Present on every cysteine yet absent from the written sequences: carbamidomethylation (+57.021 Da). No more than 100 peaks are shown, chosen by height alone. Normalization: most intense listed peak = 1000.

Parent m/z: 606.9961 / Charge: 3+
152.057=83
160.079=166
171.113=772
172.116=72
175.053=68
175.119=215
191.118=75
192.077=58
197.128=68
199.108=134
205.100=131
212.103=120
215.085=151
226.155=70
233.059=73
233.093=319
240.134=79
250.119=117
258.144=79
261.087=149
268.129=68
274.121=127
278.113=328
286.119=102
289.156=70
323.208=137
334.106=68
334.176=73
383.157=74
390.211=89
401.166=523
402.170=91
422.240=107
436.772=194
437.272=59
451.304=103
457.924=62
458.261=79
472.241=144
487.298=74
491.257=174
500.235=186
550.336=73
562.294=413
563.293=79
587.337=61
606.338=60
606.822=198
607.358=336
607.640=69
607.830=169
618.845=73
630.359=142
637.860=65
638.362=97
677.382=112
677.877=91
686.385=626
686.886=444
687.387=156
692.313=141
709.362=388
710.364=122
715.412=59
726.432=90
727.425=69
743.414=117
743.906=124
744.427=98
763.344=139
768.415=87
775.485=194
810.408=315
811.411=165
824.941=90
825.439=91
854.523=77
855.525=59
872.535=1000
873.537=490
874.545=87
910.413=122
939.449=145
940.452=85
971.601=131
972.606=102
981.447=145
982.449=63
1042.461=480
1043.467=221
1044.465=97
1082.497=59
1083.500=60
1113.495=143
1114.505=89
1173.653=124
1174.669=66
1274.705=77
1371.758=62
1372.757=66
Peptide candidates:
1) AVYNPTSDVPPKKFQK (0.99)
Modifications: none; Calculated monoisotopic mass: 1817.9676 Da; Matched intensity: 43%; Bonds covered: 10 of 15; Protein: Aspartate-semialdehyde dehydrogenase (asd, Q5LM52); Organism: Ruegeria pomeroyi; Neutral mass: 1817.966 Da
Peak labels:
422.240 → y3 +FQK
550.336 → y4 +K
775.485 → y6 +PK
872.535 → y7 +P
436.772 → y7++
971.601 → y8 +V
1173.653 → y10 +SD
587.337 → y10++
1274.705 → y11 +T
637.860 → y11++
1371.758 → y12 +P
686.385 → y12++
743.414 → y13++ +N
824.941 → y14++ +Y
171.113 → b2 +AV
334.176 → b3 +Y
258.144 → y2-NH3
677.382 → y12-H2O++
323.208 → internal PPK
401.166 → internal PTSD
451.304 → internal PPKK
500.235 → internal PTSDV
726.432 → internal PPKKFQ
172.116 → b2 M+1
402.170 → internal PTSD M+1
437.272 → y7++ M+1
638.362 → y11++ M+1
686.886 → y12++ M+1
687.387 → y12++ M+2
825.439 → y14++ M+1
873.537 → y7 M+1
874.545 → y7 M+2
972.606 → y8 M+1
1372.757 → y12 M+1

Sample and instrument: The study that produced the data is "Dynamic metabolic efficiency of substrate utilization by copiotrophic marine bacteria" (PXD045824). The study's record names Alteromonas macleodii and Ruegeria pomeroyi DSS-3. Experimental condition: strain: DSS-3; material: cells; medium: glucose + acetate. For digestion, trypsin was used. MS instrument: Orbitrap Fusion.